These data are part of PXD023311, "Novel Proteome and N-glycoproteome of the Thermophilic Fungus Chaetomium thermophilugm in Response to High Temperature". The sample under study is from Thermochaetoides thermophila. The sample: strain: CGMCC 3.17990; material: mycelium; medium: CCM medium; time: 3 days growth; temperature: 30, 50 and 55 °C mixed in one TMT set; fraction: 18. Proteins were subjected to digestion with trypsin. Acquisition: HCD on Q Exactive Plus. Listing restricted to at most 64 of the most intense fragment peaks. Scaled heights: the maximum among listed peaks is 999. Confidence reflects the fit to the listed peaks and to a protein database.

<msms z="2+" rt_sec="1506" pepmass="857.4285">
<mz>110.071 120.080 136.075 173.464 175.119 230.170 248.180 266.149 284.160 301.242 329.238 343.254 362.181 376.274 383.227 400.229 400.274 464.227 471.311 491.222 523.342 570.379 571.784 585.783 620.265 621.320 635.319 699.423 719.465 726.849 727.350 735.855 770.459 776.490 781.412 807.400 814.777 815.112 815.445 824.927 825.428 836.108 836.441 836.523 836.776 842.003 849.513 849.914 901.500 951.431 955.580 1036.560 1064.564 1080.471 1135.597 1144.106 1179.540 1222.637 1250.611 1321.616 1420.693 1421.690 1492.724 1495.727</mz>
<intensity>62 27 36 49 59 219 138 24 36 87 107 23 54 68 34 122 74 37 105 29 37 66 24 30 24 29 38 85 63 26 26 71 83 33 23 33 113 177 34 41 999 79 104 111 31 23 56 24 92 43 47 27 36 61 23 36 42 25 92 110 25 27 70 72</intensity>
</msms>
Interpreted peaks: {"175.119": "y1 +R", "464.227": "y4 +M[Oxidation]AA", "329.238": "b1 +[TMT6plex]-V", "400.274": "b2 +A", "471.311": "b3 +A", "570.379": "b4 +V", "699.423": "b5 +E", "770.459": "b6 +A", "901.500": "b7 +M", "1064.564": "b8 +Y", "1135.597": "b9 +A", "400.229": "y4-CH4SO", "951.431": "y9-CH4SO", "1080.471": "y10-CH4SO", "1179.540": "y11-CH4SO", "1321.616": "y13-CH4SO", "301.242": "a1", "1036.560": "a8", "825.428": "parent-CH4SO^2+", "136.075": "Imm-Y", "230.170": "intact tag"}
Best candidate: [TMT6plex]-VAAVEAMYADM[Oxidation]AAR - 0.99
Elemental formula: C70[13C]4H121N18[15N]O23S2 | Mass error: -0.2 ppm | Explained intensity: 53% | Observed mass: 1712.842 Da